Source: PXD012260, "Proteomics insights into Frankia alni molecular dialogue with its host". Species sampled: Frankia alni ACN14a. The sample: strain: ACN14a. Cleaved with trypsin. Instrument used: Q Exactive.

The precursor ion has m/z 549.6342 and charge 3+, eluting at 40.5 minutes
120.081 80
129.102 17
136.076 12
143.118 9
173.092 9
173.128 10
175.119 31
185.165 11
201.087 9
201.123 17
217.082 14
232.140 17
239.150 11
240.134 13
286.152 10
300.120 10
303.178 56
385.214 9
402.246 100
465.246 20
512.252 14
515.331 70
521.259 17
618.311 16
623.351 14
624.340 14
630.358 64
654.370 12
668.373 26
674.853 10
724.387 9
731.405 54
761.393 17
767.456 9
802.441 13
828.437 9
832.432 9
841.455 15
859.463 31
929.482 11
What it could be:
#1 QKLAAEFGATDIVAGR: 99%
Molecular formula: C72H119N21O23 | Monoisotopic mass: 1645.8788 Da | From protein: Zn-containing alcohol dehydrogenase (FRAAL4829, Q0RGB8) | Residues: 210-225 | Measured neutral mass: 1645.881 Da | Residues the ladder does not order: Q1-F7
Fragment matches: 175.119: y1 | 232.140: y2 | 303.178: y3 | 402.246: y4 | 515.331: y5 | 630.358: y6 | 731.405: y7 | 802.441: y8 | 859.463: y9 | 286.152: y3-NH3 | 841.455: y9-H2O | 239.150: b2-H2O | 240.134: b2-NH3 | 120.081: b2-H2O^2 | 623.351: b6-H2O | 624.340: b6-NH3 | 173.092: int AT | 201.087: int AE | 217.082: int TD